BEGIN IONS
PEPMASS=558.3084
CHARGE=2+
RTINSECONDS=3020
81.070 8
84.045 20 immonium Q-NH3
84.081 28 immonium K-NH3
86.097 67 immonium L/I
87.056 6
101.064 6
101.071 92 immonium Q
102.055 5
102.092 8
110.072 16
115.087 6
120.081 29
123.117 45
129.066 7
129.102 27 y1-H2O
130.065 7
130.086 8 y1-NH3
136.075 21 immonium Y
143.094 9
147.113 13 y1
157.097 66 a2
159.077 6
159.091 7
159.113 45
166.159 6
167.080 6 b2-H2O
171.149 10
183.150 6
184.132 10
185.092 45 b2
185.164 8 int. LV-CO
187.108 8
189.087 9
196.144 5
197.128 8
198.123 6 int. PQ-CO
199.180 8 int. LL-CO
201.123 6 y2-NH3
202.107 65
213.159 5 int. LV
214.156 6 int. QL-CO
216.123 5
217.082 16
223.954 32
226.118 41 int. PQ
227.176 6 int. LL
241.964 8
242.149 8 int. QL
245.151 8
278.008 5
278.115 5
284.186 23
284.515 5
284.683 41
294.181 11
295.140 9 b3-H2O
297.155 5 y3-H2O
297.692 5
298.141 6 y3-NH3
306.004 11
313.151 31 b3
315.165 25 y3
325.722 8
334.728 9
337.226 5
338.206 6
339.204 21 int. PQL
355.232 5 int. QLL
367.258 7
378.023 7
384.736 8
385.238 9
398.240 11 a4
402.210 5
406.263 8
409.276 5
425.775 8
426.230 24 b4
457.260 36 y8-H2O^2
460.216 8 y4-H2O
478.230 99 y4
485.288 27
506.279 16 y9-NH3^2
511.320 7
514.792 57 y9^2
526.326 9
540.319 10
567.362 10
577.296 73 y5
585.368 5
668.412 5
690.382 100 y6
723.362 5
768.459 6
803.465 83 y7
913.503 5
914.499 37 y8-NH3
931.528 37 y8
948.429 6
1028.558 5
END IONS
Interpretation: SPQLLVYD(-18.01)AK - 90%
Chemical formula: C52H82N12O15
Calculated monoisotopic mass: 1114.6023 Da
Mass error: -0.0 ppm
Backbone bonds with an ion: 8 of 9
Source protein: Ig kappa chain V-V region MOPC 149 (P01636)
Organism: Mus musculus
Observed mass: 1114.602 Da
Residues whose order the peaks leave open: D8-A9

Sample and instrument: The sample material stems from Mus musculus. Cleavage enzyme: trypsin. Data were collected with HCD fragmentation on Q Exactive HF.